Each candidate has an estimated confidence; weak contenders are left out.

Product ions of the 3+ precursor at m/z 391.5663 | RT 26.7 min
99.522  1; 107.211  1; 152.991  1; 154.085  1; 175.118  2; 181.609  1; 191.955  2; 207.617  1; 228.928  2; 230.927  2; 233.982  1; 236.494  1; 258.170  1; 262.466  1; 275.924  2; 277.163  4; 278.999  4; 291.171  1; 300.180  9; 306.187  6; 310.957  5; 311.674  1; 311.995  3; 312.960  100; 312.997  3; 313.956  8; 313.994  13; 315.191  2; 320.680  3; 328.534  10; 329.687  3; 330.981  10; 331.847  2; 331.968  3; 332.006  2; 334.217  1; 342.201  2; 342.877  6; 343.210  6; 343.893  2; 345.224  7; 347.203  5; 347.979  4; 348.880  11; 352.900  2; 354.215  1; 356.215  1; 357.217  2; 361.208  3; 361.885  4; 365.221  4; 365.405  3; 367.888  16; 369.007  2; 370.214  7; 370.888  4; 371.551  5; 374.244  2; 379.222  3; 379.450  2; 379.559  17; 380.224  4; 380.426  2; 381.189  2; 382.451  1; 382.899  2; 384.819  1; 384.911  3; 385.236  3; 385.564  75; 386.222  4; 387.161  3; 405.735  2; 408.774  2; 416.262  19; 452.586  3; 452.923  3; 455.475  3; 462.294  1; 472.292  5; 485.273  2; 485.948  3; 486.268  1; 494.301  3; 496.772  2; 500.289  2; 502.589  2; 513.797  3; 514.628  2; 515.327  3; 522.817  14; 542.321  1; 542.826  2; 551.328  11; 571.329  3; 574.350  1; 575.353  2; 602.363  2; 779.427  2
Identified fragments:
- y1, 175.118
- y5++, 258.170
- b6-H2O++, 277.163
- b7-H2O++, 320.680
- b7++, 329.687
- y3, 345.224
- y10+++, 348.880
- y7-NH3++, 357.217
- y11+++, 367.888
- b8-H2O++, 370.214
- b8++, 379.222
- p-H2O+++, 385.564
- b9-H2O++, 405.735
- y4, 416.262
- y9++, 472.292
- y5, 515.327
- y10++, 522.817
- y11-H2O++, 542.321
- y11-H2O++ isotope, 542.826
- y11++, 551.328
- b6, 571.329
- y6, 602.363
Best hit: AGTGRKSVAGLR 0.99
Elemental formula: C48H89N19O15; Calculated monoisotopic mass: 1171.6786 Da; Precursor mass error: -1.3 ppm; Explained intensity: 37%; Backbone bonds with an ion: 8 of 11; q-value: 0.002; Order not shown by the fragments: G4-K6, G10-L11

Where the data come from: The material is from Homo sapiens. The sample: material: peripheral blood mononuclear cells; clinical group: acute myeloid leukemia; extract: HLA-bound peptides (immunoprecipitation). Digestion protocol: none (no protease). Precursors were fragmented using CID.